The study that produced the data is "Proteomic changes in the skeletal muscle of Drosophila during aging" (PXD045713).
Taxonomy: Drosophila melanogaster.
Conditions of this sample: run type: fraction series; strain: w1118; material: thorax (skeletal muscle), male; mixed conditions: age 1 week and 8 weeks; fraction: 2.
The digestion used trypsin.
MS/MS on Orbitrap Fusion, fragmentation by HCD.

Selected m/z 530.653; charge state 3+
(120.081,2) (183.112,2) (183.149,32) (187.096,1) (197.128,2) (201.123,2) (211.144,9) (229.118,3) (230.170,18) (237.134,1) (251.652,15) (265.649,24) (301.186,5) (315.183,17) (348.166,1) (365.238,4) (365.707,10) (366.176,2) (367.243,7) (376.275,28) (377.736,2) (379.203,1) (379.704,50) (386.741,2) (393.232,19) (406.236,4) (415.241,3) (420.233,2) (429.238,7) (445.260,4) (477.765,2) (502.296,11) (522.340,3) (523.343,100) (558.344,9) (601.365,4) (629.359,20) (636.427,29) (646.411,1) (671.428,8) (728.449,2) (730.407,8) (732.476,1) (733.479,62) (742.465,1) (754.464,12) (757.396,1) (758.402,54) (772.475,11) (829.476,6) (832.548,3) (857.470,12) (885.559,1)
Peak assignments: y1 +K[TMT6plex] 376.275; y2 +F 523.343; y3 +I 636.427; y4 +P 733.479; y4 2+ 367.243; y5 +V 832.548; b1 +[TMT6plex]-Y 393.232; b2 2+ +H 265.649; b3 +V 629.359; b3 2+ 315.183; b4 +E 758.402; b4 2+ 379.704; b5 +V 857.470; b5 2+ 429.238; b6 2+ +P 477.765; b5-H2O 2+ 420.233; a1 365.238; a2 502.296; a3 601.365; a4 730.407; a5 829.476; int(PI-CO) 183.149; int(VP) 197.128; int(VE-CO) 201.123; int(PI) 211.144; int(VE) 229.118; int(HV) 237.134; int(HVE-H2O) 348.166; int(HVE) 366.176; imm F 120.081; whole tag 230.170
Likeliest peptide: [TMT6plex]-YHVEVPIFK[TMT6plex], 0.99
PTMs: a TMT 6/10/11-plex tag on the N-terminus and a TMT 6/10/11-plex tag on K9 | Elemental formula: C72[13C]8H122N14[15N]2O17 | Explained intensity: 84% | Bonds covered: 8 of 8 | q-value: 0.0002 | Organism: Drosophila melanogaster | Residues the ladder does not order: none